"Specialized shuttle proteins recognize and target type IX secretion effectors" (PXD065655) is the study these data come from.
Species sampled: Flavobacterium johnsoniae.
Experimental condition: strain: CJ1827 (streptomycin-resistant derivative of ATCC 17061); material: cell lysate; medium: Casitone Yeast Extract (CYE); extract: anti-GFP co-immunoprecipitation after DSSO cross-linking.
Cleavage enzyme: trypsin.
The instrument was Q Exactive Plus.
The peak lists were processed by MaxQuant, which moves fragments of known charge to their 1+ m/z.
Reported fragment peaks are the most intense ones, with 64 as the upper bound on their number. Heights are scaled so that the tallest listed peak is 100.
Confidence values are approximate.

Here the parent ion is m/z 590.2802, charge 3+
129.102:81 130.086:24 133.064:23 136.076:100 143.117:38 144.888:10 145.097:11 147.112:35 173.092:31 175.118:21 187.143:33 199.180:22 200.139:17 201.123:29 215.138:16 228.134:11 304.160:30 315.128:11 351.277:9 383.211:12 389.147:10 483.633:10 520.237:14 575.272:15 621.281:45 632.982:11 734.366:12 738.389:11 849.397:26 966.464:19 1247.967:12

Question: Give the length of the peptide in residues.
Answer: The peptide is 15 residues long.

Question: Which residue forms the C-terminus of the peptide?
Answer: R, arginine.

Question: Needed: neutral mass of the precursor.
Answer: With 1.00728 as the proton mass, (m/z − 1.00728) × 3 = 1767.819 Da.

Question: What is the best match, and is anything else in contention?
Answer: AENIESLYDITTDER, 99%

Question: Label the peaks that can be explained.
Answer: {"136.08": "immonium Y", "173.09": "a2", "175.12": "y1", "304.16": "y2", "315.13": "b3", "520.24": "y4", "621.28": "y5", "734.37": "y6", "849.40": "y7"}

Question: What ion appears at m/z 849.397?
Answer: You are looking at y7 at m/z 849.397, which corresponds to the last 7 residues (DITTDER), charge 1+.

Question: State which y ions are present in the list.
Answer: y1, y2, y4, y5, y6 and y7.

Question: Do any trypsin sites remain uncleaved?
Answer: Count: 0.

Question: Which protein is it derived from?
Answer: GumN family protein (Fjoh_0812, A5FLS8), residues 210 to 224.